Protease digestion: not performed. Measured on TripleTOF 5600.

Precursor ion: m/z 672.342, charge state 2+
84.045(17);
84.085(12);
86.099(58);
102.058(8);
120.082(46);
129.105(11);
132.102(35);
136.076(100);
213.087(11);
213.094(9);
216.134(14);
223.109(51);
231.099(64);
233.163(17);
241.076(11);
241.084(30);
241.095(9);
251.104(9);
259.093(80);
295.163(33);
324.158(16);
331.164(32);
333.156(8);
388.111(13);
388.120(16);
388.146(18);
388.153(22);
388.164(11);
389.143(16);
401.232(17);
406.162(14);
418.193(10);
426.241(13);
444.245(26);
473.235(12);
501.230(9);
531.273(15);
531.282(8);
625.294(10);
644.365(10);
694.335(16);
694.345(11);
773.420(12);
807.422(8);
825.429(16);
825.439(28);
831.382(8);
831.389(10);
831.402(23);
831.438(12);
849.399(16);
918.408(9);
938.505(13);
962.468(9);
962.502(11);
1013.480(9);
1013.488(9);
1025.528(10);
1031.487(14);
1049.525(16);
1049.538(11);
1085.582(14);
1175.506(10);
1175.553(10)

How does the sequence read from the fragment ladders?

Precursor at m/z 672.342 and 2+, hence neutral mass 1342.669 Da.

y ions in order from the C-terminus, measured from water plus a proton (19.018):
y1 132.102: +113.084 = L/I
y2 295.163: +163.061 = Y
y? 825.439: +530.276 = a gap (residues unknown)
y? 938.505: +113.066 = L/I
y? 1085.582: +147.077 = F
Remainder from the last y ion to MH+: 258.09 = perhaps E + E

b series from the N-terminal end, starting value H+ (1.007):
b2 259.093: +258.086 = perhaps E + E
b3 406.162: +147.069 = F
b? 849.399: +443.237 = a gap (residues unknown)
b? 962.468: +113.069 = L/I
Difference between MH+ less water and the last b ion: 363.20 = a gap (residues unknown)

b 849.399 plus y 825.439 differs from the neutral mass plus two protons by 330.15 = a gap (residues unknown)
b 962.468 plus y 295.163 differs from the neutral mass plus two protons by 87.05 = S

So far the sequence reads {258.086}FL{330.15}LSYL, with masses in place of the unread parts. Read L as L or I.

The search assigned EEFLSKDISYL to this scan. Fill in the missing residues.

EE accounts for the 258.086 gap (calc. 258.085).
SKD accounts for the 330.15 gap (calc. 330.154).
Calculated mass 1342.666 Da; observed 1342.669 Da.

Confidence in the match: 0.99
Peaks accounted for:
ion	m/z
imm. Y	136.08
b2	259.09
a2	231.10
imm. L/I	86.10
int(SY-CO)	223.11
imm. F	120.08
y1	132.10
y2	295.16
int(SKD)	331.16
b2-H2O	241.08
y7	825.44
int(LSKD)	444.25
b3-H2O	388.15
imm. E-H2O	84.05
b7	849.40
b9	1049.53
int(SK)	216.13
b3	406.16
y9	1085.58
b9-H2O	1031.49
y8	938.51
b8-NH3²⁺	473.24
b7-H2O	831.39
b4-H2O	501.23
int(SY)	251.10
b8	962.47
y7-H2O	807.42